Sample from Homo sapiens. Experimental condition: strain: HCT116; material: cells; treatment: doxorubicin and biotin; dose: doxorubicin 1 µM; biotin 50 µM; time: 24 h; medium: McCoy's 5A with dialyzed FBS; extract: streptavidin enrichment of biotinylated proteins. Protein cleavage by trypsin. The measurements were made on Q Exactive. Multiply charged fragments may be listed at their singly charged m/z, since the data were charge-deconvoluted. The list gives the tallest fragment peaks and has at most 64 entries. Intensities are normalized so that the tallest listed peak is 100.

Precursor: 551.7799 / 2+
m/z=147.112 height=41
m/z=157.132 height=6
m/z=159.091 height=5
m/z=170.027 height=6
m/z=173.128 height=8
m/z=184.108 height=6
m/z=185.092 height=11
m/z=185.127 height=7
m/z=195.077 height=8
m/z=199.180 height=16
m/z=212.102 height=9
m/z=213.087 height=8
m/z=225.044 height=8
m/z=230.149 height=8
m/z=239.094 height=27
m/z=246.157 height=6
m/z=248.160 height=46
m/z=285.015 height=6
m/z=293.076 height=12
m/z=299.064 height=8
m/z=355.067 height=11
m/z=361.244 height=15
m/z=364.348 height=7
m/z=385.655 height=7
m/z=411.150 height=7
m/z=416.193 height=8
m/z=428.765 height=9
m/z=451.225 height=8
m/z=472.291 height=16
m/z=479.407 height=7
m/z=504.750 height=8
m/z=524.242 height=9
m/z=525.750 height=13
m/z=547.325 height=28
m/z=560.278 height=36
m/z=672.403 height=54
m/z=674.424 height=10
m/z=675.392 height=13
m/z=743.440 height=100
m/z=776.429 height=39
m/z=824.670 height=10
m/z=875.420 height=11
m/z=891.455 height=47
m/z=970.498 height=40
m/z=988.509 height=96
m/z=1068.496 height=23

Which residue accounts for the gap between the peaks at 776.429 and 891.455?
The spacing comes out at 115.026. That corresponds to aspartate (D), residue mass 115.027.

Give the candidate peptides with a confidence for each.
NPDTQWITK [firm, 99%]

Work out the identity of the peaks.
147.112 (y_1+); 248.160 (y_2+); 361.244 (y_3+); 547.325 (y_4+); 776.429 (y_6+); 891.455 (y_7+); 988.509 (y_8+); 212.102 (b_2+); 230.149 (y_2-H2O+); 970.498 (y_8-H2O+); 195.077 (b_2-NH3+); 411.150 (b_4-NH3+); 184.108 (a_2+); 185.092 (int(PD-CO)); 213.087 (int(PD)); 416.193 (int(TQW)); 159.091 (imm W)